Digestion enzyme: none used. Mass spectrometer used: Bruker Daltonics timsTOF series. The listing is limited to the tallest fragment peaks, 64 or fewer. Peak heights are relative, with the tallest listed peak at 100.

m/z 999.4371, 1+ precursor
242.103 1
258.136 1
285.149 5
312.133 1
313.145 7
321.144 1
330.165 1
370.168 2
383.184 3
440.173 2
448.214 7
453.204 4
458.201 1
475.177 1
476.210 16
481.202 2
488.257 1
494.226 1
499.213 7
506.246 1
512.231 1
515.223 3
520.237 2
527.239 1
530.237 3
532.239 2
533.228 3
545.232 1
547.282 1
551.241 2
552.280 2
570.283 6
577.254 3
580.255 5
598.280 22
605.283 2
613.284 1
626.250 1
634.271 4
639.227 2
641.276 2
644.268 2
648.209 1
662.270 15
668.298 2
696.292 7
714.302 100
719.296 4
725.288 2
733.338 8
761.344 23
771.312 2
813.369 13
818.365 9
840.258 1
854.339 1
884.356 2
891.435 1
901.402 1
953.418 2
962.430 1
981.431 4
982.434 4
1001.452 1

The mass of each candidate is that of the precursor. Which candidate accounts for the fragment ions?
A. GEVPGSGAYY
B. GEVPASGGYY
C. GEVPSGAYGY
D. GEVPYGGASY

It's C: GEVPSGAYGY.

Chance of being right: 99%
What each peak is: a3 = 258.136 | internal PSGA = 313.145 | b4 = 383.184 | internal PSGAY = 476.210 | b6 = 527.239 | internal PSGAYG = 533.228 | a7 = 570.283 | b7-H2O = 580.255 | b7 = 598.280 | y7-H2O = 696.292 | y7 = 714.302 | a8 = 733.338 | b8 = 761.344 | y8 = 813.369 | b9 = 818.365 | prec-H2O = 981.431 | prec-NH3 = 982.434